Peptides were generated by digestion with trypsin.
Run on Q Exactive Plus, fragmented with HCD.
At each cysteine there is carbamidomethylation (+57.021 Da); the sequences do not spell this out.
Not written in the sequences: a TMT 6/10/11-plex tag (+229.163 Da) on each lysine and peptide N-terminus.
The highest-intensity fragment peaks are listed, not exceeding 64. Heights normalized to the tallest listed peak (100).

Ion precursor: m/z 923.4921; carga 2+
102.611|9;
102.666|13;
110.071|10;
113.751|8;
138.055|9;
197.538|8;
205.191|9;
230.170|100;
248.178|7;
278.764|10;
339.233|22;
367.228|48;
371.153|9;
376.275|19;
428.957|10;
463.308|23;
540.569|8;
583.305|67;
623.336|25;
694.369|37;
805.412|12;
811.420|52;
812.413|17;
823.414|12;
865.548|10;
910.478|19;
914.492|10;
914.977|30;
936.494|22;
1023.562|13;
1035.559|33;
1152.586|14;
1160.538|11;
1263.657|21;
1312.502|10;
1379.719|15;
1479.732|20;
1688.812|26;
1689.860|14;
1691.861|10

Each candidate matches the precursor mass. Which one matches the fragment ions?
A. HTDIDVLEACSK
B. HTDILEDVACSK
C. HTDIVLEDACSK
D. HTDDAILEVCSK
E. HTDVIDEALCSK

HTDIDVLEACSK, labeled A. Series b and y, matched ions: 14 for A, 8 for B, 8 for C, 7 for D and 9 for E.

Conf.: 99%
Identified fragments: 230.170: whole tag | 583.305: b3 | 811.420: b5 | 367.228: b1 | 694.369: y4 | 1035.559: y7 | 914.977: p-NH3++ | 623.336: y3 | 463.308: y2 | 936.494: y6 | 339.233: a1 | 1263.657: y9 | 1479.732: y11 | 376.275: y1 | 910.478: b6 | 1023.562: b7 | 805.412: y5-H2O | 823.414: y5 | 110.071: imm. H | 914.492: p-H2O++